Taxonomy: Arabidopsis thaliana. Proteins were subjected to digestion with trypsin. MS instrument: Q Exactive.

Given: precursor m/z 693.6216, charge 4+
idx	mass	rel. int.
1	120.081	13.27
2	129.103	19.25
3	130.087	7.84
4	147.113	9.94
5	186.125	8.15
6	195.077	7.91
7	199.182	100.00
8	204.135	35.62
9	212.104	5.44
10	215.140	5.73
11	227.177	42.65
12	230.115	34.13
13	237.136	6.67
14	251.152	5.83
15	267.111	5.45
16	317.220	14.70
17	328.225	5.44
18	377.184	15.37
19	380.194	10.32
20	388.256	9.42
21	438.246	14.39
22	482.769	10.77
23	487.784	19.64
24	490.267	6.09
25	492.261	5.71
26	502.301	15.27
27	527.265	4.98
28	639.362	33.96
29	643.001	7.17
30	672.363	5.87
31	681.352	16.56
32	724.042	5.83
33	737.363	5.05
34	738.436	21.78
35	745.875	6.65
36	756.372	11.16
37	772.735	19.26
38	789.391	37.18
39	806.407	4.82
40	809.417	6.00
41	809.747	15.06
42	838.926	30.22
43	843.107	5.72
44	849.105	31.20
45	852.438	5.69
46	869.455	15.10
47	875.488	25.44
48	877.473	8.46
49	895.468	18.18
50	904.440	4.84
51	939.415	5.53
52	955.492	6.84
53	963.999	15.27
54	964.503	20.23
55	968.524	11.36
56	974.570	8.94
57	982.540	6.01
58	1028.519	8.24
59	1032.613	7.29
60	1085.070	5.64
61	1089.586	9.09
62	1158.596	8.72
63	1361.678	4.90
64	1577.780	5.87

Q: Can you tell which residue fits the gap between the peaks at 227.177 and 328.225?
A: The gap equals 101.048 and corresponds to threonine (T), which has a residue mass of 101.048.

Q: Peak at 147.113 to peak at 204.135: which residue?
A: Taking the difference yields 57.022, in agreement with glycine (G), residue mass 57.021.

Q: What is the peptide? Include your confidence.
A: LLTQFLEHLVSEGSQDVHVHNALGK
Estimated probability: 0.99
Alternatives: nothing close

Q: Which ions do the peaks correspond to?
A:
147.113 → y1
204.135 → y2
317.220 → y3
388.256 → y4
502.301 → y5
639.362 → y6
738.436 → y7
875.488 → y8
438.246 → y8 2+
487.784 → y9 2+
1089.586 → y10
681.352 → y13 2+
745.875 → y14 2+
1577.780 → y15
789.391 → y15 2+
838.926 → y16 2+
895.468 → y17 2+
963.999 → y18 2+
643.001 → y18 3+
1028.519 → y19 2+
1085.070 → y20 2+
1158.596 → y21 2+
772.735 → y21 3+
849.105 → y23 3+
227.177 → b2
328.225 → b3
982.540 → b8
129.103 → y1-H2O
130.087 → y1-NH3
186.125 → y2-H2O
737.363 → y14-NH3 2+
955.492 → y18-NH3 2+
482.769 → b8-H2O 2+
199.182 → a2
212.104 → int(TQ-H2O)
215.140 → int(LT)
230.115 → int(TQ)
237.136 → int(VH)
251.152 → int(HL)
267.111 → int(EH)
377.184 → int(TQF)
380.194 → int(LEH)
490.267 → int(LTQF)
527.265 → int(FLEH)
120.081 → immonium F
964.503 → y18 2+ M+1

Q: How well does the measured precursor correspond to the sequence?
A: Compared with the calculated m/z (693.6173), the error amounts to +6.2 ppm.

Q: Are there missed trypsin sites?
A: There are none.

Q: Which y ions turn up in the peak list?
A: y1, y2, y3, y4, y5, y6, y7, y8, y9, y10, y13, y14, y15, y16, y17, y18, y19, y20, y21 and y23.